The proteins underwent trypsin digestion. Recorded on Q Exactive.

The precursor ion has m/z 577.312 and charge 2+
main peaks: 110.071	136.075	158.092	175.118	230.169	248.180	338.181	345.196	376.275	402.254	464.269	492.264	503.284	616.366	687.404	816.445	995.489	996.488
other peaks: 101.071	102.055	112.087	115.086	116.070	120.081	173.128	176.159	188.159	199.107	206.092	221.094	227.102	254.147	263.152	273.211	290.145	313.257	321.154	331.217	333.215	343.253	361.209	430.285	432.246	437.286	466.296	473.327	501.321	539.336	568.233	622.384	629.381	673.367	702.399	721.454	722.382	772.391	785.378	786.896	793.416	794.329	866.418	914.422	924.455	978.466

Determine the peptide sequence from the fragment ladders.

Precursor neutral mass is 1152.609 Da (m/z 577.312, charge state 2+).

y ions read from the C-terminal end; the starting point is water plus a proton (19.018):
y1 175.118: +156.100 = R
y2 338.181: +163.063 = Y
y? 722.382: +384.201 = residues not identified by this step
y? 793.416: +71.034 = A
Taking the last y ion from MH+ leaves 360.20 = M with the terminal +229.16

Stepping through the b ions from the N-terminus, beginning from a proton (1.007):
b1 361.209: +360.202 = M with the terminal +229.16
b2 432.246: +71.037 = A
b3 503.284: +71.038 = A
b4 616.366: +113.082 = L/I
b5 687.404: +71.038 = A
b6 816.445: +129.041 = E
Last b -> MH+ - H2O (whole peptide): 319.16 = a gap that could be R + Y

For the matched peptide, (tmt)-MAAIAEYR, the calculated mass is 1152.616 Da. Note that the steps do not separate L from I.

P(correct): 90%
Marked peaks:
mz,ion
175.118,y1
338.181,y2
722.382,y6
793.416,y7
361.209,b1
432.246,b2
503.284,b3
616.366,b4
687.404,b5
816.445,b6
158.092,y1-NH3
321.154,y2-NH3
333.215,a1
102.055,E immonium
112.087,R-NH3 immonium
136.075,Y immonium
230.169,tag ion